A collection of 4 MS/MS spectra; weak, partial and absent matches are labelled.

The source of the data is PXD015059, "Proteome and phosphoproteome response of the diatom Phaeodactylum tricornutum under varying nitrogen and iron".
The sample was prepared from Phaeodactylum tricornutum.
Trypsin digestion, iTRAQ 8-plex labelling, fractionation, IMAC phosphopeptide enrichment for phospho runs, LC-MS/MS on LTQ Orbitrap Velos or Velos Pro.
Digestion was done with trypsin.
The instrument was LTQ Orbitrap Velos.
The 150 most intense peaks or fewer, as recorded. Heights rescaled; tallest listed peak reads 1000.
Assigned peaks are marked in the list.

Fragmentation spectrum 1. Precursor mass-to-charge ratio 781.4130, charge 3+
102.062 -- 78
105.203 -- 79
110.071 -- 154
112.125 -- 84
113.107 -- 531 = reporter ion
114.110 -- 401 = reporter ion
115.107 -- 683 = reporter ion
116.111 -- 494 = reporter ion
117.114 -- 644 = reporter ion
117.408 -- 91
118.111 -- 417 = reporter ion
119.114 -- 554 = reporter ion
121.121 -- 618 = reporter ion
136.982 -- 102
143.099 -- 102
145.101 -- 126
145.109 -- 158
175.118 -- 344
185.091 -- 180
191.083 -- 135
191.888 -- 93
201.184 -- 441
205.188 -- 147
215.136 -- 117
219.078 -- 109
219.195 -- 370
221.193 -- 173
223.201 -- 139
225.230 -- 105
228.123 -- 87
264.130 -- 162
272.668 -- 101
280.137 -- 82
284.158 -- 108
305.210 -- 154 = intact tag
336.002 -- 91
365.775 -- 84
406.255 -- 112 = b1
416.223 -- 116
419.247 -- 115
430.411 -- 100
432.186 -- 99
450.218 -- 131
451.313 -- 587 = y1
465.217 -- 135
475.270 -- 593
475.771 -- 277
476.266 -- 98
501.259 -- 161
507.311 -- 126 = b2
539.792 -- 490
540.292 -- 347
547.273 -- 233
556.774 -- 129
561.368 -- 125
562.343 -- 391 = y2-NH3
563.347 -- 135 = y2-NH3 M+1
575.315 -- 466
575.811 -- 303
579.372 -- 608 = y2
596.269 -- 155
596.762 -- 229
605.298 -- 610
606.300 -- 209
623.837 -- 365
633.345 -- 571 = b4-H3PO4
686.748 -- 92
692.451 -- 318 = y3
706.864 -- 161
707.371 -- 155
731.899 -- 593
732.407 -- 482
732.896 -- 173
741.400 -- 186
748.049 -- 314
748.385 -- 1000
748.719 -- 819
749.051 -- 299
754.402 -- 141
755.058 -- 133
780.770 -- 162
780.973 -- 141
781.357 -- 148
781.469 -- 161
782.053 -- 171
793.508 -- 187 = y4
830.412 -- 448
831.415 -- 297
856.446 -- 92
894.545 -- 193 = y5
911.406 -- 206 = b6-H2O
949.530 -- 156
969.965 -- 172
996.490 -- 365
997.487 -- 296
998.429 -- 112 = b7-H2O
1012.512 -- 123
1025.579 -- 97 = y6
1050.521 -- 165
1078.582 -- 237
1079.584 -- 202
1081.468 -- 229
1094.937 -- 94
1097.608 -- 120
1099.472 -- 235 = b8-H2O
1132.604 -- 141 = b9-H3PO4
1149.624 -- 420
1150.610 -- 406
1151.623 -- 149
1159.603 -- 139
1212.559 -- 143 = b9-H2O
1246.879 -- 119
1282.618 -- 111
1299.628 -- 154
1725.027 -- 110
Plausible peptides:
#1 [+304.2054]-TTGS[+79.9663]PTSTLSMTTIQK[+304.2054]: 0.98
Theoretical neutral mass: 2341.2062 Da

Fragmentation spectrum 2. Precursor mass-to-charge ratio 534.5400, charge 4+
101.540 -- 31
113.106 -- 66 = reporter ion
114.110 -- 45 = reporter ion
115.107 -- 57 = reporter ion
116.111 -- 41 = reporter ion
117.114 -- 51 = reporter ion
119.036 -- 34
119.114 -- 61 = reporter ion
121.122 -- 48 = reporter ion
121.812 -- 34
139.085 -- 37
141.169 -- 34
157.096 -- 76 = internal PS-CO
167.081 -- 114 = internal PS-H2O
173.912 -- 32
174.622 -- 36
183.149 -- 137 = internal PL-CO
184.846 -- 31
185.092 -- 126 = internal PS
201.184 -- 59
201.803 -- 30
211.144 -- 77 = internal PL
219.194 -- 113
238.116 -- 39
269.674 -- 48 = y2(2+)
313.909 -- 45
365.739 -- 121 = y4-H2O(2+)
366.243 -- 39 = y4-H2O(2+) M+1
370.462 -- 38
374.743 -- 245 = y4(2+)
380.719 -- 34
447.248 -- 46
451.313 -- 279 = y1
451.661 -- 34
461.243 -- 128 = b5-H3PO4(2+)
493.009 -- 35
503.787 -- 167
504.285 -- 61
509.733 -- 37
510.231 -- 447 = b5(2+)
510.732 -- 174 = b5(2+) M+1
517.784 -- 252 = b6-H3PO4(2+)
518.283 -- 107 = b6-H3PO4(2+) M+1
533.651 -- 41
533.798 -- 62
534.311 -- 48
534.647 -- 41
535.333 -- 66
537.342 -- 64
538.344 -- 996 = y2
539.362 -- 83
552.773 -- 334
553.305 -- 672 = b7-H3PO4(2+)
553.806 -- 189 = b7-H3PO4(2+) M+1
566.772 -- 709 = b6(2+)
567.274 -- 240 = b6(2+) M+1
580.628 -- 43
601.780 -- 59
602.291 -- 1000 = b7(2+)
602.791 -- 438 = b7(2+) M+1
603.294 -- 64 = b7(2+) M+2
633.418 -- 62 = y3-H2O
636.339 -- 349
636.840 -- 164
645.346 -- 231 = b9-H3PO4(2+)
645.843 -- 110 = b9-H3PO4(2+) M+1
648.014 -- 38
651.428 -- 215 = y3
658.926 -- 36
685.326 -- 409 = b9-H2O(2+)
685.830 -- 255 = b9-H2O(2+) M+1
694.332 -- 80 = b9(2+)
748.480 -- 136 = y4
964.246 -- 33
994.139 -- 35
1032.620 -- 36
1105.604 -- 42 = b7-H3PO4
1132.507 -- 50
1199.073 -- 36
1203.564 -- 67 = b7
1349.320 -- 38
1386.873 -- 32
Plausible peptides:
#1 [+304.2054]-RYS[+79.9663]NNLAPSPLSK[+304.2054]: 0.99
Theoretical neutral mass: 2134.1397 Da

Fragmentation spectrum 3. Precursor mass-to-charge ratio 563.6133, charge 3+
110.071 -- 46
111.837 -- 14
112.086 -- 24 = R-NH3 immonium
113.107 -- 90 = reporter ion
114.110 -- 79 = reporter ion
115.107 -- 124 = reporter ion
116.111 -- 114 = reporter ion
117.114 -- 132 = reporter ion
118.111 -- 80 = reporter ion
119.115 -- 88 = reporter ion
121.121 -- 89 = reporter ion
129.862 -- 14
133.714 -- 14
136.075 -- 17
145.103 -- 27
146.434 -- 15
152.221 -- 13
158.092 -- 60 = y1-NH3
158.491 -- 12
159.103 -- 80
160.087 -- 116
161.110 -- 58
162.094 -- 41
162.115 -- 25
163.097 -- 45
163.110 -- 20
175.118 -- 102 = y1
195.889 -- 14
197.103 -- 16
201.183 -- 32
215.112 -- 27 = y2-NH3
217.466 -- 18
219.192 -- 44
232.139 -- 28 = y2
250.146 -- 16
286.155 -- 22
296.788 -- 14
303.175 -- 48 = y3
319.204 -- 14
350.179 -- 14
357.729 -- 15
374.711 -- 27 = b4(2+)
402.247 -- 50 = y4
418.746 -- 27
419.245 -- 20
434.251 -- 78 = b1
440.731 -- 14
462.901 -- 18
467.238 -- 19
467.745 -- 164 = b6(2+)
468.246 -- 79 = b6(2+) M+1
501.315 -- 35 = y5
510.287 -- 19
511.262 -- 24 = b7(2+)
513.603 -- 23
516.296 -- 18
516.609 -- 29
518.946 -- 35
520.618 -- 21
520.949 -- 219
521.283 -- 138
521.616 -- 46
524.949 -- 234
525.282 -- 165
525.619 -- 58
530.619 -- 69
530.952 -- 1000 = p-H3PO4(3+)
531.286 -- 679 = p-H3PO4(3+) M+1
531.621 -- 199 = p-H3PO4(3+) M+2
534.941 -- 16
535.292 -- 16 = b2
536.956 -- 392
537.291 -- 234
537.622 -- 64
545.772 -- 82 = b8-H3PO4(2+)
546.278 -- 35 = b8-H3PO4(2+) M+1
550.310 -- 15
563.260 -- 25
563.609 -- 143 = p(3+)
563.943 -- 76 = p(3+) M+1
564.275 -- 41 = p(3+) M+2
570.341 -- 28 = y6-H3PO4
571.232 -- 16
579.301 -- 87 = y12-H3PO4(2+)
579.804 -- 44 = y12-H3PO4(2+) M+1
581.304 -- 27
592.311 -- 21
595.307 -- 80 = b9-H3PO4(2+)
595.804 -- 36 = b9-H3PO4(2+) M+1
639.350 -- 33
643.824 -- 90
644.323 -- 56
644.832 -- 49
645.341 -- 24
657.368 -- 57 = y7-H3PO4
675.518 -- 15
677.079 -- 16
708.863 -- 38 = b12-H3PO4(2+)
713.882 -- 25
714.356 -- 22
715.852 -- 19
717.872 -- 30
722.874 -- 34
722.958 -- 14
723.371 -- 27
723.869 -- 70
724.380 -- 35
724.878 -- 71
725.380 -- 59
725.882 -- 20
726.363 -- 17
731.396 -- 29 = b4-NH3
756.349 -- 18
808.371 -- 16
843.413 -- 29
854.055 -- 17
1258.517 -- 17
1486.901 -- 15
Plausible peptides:
#1 [+304.2054]-ETGRADSS[+79.9663]VVAGR: 0.90
#2 [+304.2054]-ETGRADS[+79.9663]SVVAGR: 0.05
Theoretical neutral mass: 1687.8197 Da

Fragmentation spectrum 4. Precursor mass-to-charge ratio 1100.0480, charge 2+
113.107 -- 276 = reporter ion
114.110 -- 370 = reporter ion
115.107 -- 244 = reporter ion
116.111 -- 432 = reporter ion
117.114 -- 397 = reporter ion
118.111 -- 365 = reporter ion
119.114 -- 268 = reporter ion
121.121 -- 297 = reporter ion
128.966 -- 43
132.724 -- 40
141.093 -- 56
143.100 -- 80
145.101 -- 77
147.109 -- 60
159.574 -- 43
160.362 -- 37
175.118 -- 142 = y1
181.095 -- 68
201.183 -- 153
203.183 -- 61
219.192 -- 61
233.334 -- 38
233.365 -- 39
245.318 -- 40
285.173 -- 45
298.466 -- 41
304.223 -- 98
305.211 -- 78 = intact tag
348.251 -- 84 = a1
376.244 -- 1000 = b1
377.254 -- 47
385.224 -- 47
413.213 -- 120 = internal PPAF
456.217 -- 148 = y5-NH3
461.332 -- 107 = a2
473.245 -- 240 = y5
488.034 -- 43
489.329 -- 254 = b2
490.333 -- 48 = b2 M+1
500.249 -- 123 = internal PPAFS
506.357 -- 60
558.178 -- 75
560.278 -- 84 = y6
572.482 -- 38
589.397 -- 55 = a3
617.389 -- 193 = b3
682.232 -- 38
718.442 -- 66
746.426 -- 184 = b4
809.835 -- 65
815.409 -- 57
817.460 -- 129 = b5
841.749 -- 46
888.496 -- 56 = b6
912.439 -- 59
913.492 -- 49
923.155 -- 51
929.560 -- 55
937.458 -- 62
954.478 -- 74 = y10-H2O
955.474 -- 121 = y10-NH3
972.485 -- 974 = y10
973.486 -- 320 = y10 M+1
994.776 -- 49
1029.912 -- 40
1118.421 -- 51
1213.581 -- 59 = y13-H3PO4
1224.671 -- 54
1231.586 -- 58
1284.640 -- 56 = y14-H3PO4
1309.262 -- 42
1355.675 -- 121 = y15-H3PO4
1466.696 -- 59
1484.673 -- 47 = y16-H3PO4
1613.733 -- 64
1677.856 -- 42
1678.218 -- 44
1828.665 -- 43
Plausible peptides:
#1 [+304.2054]-AIQEAASAT[+79.9663]PPAFSPGGSR: 0.60
#2 [+304.2054]-AIQEAAS[+79.9663]ATPPAFSPGGSR: 0.25